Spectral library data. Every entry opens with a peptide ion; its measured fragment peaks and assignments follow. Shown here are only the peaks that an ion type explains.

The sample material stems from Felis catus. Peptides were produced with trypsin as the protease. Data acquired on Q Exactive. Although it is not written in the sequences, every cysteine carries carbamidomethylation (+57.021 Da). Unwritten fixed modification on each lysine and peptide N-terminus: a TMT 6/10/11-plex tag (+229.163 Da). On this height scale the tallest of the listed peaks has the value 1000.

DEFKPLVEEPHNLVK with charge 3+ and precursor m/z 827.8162
1. [110.0717]=552 (imm. H)
2. [120.0813]=101 (imm. F)
3. [207.1250]=123 (internal-PH-28)
4. [230.1704]=1000 (whole tag)
5. [235.1193]=422 (internal-PH)
6. [252.1102]=84 (internal-HN)
7. [345.1975]=181 (b1)
8. [349.1626]=121 (internal-PHN)
9. [376.2755]=873 (y1)
10. [420.2708]=138 (y5^2)
11. [462.2477]=51 (internal-PHNL)
12. [468.7967]=355 (y6^2)
13. [474.2422]=195 (b2)
14. [475.3449]=431 (y2)
15. [489.7853]=294 (b4^2)
16. [588.4271]=288 (y3)
17. [594.8566]=306 (b6^2)
18. [621.3098]=85 (b3)
19. [644.3863]=212 (b7^2)
20. [694.9148]=119 (y10-18^2)
21. [702.4702]=521 (y4)
22. [708.9103]=357 (b8^2)
23. [752.4398]=48 (y11^2)
24. [773.4328]=531 (b9^2)
25. [821.8098]=110 (precursor-18^3)
26. [821.9651]=124 (b10^2)
27. [822.1394]=237 (precursor-17^3)
28. [839.5298]=139 (y5)
29. [890.4885]=134 (b11^2)
30. [936.5834]=371 (y6)
31. [947.5070]=115 (b12^2)
32. [950.5714]=75 (a4)
33. [978.5693]=197 (b4)
34. [1004.0590]=87 (b13^2)
35. [1065.6255]=51 (y7)
36. [1188.6981]=79 (b6)
37. [1194.6599]=92 (y8)
38. [1416.7991]=118 (b8)
39. [1503.8784]=51 (y11)
40. [1545.8433]=153 (b9)
Estimated confidence: 0.99

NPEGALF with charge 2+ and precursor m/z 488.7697
1. [102.0554]=22 (imm. E)
2. [120.0810]=1000 (imm. F)
3. [166.0863]=367 (y1)
4. [199.1097]=16 (internal-PE-28)
5. [227.1029]=23 (internal-PE)
6. [230.1703]=485 (whole tag)
7. [279.1699]=72 (y2)
8. [284.1239]=32 (internal-PEG)
9. [316.2179]=78 (a1)
10. [344.2133]=620 (b1)
11. [441.2648]=18 (b2)
12. [542.3100]=56 (a3)
13. [570.3063]=147 (b3)
14. [599.3308]=26 (a4)
15. [627.3301]=720 (b4)
16. [670.3734]=392 (a5)
17. [698.3674]=636 (b5)
18. [811.4473]=68 (b6)
Estimated confidence: 0.98

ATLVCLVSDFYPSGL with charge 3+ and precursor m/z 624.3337
1. [120.0811]=874 (imm. F)
2. [132.1020]=376 (y1)
3. [133.0433]=795 (imm. C(cam))
4. [136.0760]=787 (imm. Y)
5. [145.0612]=37 (internal-SG)
6. [157.0972]=270 (internal-PS-28)
7. [167.0820]=122 (internal-PS-18)
8. [169.0977]=62 (internal-VS-18)
9. [185.0922]=439 (internal-PS)
10. [185.1651]=70 (internal-LV-28)
11. [187.1083]=48 (internal-VS)
12. [189.1243]=251 (y2)
13. [203.0674]=50 (internal-SD)
14. [213.1600]=36 (internal-LV)
15. [224.1031]=160 (internal-PSG-18)
16. [230.1707]=215 (whole tag)
17. [242.1139]=59 (internal-PSG)
18. [246.1276]=49 (internal-CL-28)
19. [261.1229]=49 (internal-YP)
20. [274.1224]=73 (internal-CL)
21. [276.1559]=246 (y3)
22. [284.1238]=44 (internal-VSD-18)
23. [301.2072]=140 (b1)
24. [302.1359]=59 (internal-VSD)
25. [350.1343]=177 (internal-SDF)
26. [355.1990]=62 (y4-18)
27. [373.2087]=762 (y4)
28. [384.2454]=52 (b2-18)
29. [402.2542]=473 (b2)
30. [487.3474]=121 (a3)
31. [497.3287]=47 (b3-18)
32. [515.3400]=996 (b3)
33. [536.2713]=50 (y5)
34. [586.4131]=68 (a4)
35. [614.4086]=1000 (b4)
36. [774.4399]=736 (b5)
37. [887.5253]=389 (b6)
38. [1188.6376]=53 (b9)
Estimated confidence: 0.99